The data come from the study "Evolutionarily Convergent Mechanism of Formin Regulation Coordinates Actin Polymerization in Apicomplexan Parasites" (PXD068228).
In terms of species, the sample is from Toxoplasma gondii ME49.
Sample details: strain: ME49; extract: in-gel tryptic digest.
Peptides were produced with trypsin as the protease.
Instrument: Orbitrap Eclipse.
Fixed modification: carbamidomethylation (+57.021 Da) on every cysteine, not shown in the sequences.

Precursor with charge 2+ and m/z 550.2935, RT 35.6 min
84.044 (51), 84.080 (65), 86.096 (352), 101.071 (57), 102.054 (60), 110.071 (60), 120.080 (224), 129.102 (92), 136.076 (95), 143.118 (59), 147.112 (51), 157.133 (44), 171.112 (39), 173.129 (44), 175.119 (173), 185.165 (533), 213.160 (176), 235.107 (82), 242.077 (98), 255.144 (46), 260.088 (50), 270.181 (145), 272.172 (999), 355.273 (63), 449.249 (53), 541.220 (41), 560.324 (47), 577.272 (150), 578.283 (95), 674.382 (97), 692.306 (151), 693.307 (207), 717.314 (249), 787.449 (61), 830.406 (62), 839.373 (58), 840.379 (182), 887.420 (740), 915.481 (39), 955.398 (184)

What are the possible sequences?
#1 LVGLSQDDPR: high, 99%

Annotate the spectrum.
84.044 is Q-NH3 immonium; 86.096 is L/I immonium; 101.071 is Q immonium; 143.118 is internal GL-CO; 171.112 is internal GL; 175.119 is y1; 185.165 is a2; 213.160 is b2; 255.144 is y2-NH3; 270.181 is b3; 272.172 is y2; 717.314 is y6; 830.406 is y7; 887.420 is y8

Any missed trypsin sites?
Missed sites: 0.

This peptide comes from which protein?
Structural maintenance of chromosomes protein (TGME49_297800, S8GK01), residues 603 to 612.

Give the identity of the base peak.
Peak m/z 272.172 -> y2: the last 2 residues (PR), charge 1+.